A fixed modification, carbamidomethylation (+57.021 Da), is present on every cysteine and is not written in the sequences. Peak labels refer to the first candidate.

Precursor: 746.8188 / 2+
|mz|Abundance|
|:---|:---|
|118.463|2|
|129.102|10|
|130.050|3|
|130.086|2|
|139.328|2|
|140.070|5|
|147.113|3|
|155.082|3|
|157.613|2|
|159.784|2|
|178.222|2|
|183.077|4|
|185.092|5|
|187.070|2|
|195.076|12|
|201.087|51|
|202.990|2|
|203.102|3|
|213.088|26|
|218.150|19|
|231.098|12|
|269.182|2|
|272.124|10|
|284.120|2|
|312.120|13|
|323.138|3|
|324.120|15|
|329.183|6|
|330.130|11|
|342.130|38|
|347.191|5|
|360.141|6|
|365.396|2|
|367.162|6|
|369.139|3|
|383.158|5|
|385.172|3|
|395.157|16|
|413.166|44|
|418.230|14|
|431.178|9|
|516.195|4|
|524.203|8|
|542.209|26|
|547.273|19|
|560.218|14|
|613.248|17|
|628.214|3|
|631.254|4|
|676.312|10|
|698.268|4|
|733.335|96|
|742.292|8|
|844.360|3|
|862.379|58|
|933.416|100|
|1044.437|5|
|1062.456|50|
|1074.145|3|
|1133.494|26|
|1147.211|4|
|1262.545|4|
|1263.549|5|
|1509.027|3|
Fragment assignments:
147.113,y(1)+ +K
218.150,y(2)+ +A
347.191,y(3)+ +E
418.230,y(4)+ +A
547.273,y(5)+ +E
676.312,y(6)+ +E
733.335,y(7)+ +G
862.379,y(8)+ +E
933.416,y(9)+ +A
1062.456,y(10)+ +E
1133.494,y(11)+ +A
1262.545,y(12)+ +E
231.098,b(2)+ +ET
360.141,b(3)+ +E
431.178,b(4)+ +A
560.218,b(5)+ +E
631.254,b(6)+ +A
129.102,y(1)-H2O+
130.086,y(1)-NH3+
329.183,y(3)-H2O+
844.360,y(8)-H2O+
1044.437,y(10)-H2O+
213.088,b(2)-H2O+
342.130,b(3)-H2O+
413.166,b(4)-H2O+
542.209,b(5)-H2O+
613.248,b(6)-H2O+
742.292,b(7)-H2O+
203.102,a(2)+
183.077,internal EA-H2O
187.070,internal EG
201.087,internal EA
272.124,internal AEA
312.120,internal EAE-H2O
330.130,internal EAE
1263.549,y(12)+ isotope
Rank 1: ETEAEAEGEEAEAK
Estimated probability: 99%
Alternative assignments: nothing close
PTMs: none
Precursor error: +1.2 ppm
Source protein: Neurofilament medium polypeptide (NEFM, P07197)
Species: Homo sapiens

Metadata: organism=Homo sapiens. Fragmentation was carried out by HCD.